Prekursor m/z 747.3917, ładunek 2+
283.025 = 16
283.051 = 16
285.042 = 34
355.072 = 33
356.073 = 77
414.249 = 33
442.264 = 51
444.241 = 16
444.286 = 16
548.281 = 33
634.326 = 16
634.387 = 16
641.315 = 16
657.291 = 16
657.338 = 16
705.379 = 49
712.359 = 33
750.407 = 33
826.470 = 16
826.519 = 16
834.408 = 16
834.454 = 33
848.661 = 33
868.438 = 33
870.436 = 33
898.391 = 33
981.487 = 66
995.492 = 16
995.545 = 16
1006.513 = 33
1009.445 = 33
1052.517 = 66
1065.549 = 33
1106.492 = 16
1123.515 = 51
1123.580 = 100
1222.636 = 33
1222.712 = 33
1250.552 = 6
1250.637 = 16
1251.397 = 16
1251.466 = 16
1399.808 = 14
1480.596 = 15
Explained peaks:
634.326: y6
705.379: y7
834.408: y8
981.487: y9
1052.517: y10
1222.636: y12
442.264: b5
Rank 1: ASIVAAFEAMLAGSR
P(correct): 0.90
Also possible: none in contention
Mods: none
Formula: C65H108N18O20S
Calculated monoisotopic mass: 1492.7708 Da
Error: -1.3 ppm
Bonds covered: 6 of 14
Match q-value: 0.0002
Order not shown by the fragments: A1-I3, V4-A5, M10-R15

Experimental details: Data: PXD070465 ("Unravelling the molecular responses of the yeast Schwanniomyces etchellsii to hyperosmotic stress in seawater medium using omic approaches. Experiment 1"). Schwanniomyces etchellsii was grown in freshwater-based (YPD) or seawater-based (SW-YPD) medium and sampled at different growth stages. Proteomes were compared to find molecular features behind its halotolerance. Sample conditions: organism: Schwanniomyces etchellsii; strain: CECT 11406; material: yeast cells. Proteins were proteolysed with trypsin. What were the spectra measured on? TripleTOF 6600+.